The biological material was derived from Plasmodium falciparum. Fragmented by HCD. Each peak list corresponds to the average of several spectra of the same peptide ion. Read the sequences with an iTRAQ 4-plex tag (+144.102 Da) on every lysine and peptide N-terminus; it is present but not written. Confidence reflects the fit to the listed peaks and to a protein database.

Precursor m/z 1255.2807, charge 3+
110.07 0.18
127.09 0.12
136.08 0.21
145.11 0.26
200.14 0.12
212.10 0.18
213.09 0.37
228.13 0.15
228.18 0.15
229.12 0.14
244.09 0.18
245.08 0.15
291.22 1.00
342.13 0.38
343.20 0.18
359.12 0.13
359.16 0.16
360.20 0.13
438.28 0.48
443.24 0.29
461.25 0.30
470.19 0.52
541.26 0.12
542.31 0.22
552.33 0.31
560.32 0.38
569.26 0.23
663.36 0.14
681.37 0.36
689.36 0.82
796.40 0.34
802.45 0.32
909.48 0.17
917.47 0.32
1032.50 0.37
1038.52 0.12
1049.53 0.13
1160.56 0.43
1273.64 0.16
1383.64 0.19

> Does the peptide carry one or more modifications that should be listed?
None.

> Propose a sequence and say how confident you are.
SAGTVELDDQIQANLPDEQVLSEEEIDENFK (prob. 0.99)

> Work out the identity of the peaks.
291.22 -> y1, 689.36 -> b6, 470.19 -> PDEQ internal, 438.28 -> y2, 1160.56 -> b10, 342.13 -> PDE internal, 560.32 -> b5, 1032.50 -> b9, 213.09 -> PD internal, 681.37 -> y4, 796.40 -> y5, 917.47 -> b8, 802.45 -> b7, 552.33 -> y3, 461.25 -> b4, 443.24 -> b4-H2O, 145.11 -> intact tag, 569.26 -> PDEQV internal, 542.31 -> b5-H2O, 1383.64 -> y10, 244.09 -> DQ internal, 909.48 -> y6, 1273.64 -> b11, 228.13 -> NL internal, 245.08 -> DE internal, 663.36 -> y4-H2O, 229.12 -> VE internal, 359.12 -> DDQ internal, 360.20 -> b3, 200.14 -> NL-CO internal, 1038.52 -> y7

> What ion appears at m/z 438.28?
What appears at m/z 438.28 is y2, namely the last 2 residues (FK), charge 1+.